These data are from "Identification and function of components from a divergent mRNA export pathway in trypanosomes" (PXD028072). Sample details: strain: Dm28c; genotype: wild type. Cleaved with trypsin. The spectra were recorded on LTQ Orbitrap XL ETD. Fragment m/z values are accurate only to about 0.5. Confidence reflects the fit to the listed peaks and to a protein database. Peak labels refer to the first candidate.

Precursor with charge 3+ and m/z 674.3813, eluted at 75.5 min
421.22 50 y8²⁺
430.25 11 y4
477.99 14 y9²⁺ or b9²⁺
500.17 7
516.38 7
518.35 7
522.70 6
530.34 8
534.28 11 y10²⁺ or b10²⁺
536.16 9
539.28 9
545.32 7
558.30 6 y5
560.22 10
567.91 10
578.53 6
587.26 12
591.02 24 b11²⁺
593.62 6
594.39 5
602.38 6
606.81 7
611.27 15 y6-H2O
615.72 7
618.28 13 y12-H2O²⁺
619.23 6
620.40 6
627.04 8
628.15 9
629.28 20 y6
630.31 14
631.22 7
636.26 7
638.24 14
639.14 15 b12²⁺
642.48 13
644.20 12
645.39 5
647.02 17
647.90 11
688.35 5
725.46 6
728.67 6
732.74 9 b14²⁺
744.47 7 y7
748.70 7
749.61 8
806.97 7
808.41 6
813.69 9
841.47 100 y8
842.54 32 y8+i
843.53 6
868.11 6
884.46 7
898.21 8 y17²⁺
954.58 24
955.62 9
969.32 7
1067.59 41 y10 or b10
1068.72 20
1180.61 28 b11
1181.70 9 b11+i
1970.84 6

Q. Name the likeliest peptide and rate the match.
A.
1. LIILDEADALLPDAQAALR (0.99)

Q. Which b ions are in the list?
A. b11, b12 and b14.

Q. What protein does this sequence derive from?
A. Replication factor C (TCDM_02172, V5BMW7), residues 134 to 152.

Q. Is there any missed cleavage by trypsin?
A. Zero missed sites.